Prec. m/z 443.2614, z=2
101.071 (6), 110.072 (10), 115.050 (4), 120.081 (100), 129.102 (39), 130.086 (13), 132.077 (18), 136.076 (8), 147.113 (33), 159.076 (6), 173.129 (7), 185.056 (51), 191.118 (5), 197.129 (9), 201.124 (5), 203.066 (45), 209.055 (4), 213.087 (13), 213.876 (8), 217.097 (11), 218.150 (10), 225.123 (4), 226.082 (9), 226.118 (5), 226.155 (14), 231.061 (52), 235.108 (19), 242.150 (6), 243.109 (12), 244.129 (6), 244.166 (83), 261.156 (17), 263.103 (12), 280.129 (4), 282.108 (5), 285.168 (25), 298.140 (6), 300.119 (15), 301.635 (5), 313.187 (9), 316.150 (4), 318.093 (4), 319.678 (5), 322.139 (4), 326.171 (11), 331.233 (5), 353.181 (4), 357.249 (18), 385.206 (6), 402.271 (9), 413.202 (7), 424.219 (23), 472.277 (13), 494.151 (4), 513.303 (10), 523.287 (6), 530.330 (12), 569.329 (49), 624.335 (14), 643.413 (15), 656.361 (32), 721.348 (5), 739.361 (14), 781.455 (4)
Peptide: NQLQALAK
Reliability: good, 90%
Mods: none | Elemental formula: C38H68N12O12 | Monoisotopic mass: 884.5080 Da | Explained intensity: 18% | Bond coverage: 6 of 7 | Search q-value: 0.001 | Order taken from the database: N1-Q2
Peaks accounted for:
101.071 6 Imm-Q
110.072 10 none
115.050 4 none
120.081 100 none
129.102 39 y1-18
130.086 13 y1-17
132.077 18 none
136.076 8 none
147.113 33 y1
159.076 6 none
173.129 7 none
185.056 51 none
191.118 5 none
197.129 9 none
201.124 5 y2-17
203.066 45 none
209.055 4 none
213.087 13 none
213.876 8 none
217.097 11 none
218.150 10 y2
225.123 4 none
226.082 9 b2-17
226.118 5 none
226.155 14 none
231.061 52 none
235.108 19 none
242.150 6 none
243.109 12 b2
244.129 6 none
244.166 83 none
261.156 17 none
263.103 12 none
280.129 4 none
282.108 5 none
285.168 25 none
298.140 6 none
300.119 15 none
301.635 5 none
313.187 9 none
316.150 4 none
318.093 4 none
319.678 5 none
322.139 4 none
326.171 11 none
331.233 5 y3
353.181 4 none
357.249 18 none
385.206 6 none
402.271 9 y4
413.202 7 none
424.219 23 none
472.277 13 none
494.151 4 none
513.303 10 y5-17
523.287 6 none
530.330 12 y5
569.329 49 none
624.335 14 none
643.413 15 y6
656.361 32 none
721.348 5 none
739.361 14 none
781.455 4 none
Further peaks fit a co-eluting peptide: DDSPDLPK (2+, m/z 443.71): b2 231.061, y2 244.166, b3 318.093, y3 357.249, y4 472.277, y5 569.329, y6 656.361

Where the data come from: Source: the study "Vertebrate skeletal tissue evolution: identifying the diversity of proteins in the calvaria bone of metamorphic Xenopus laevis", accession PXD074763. The sample analysed here came from Xenopus laevis. Sample details: material: calvaria bone (frontoparietal); time: stage NF60 (metamorphic tadpole). The peptides result from digestion with trypsin. The fragmentation method was HCD, and the measurements were made on Q Exactive HF-X.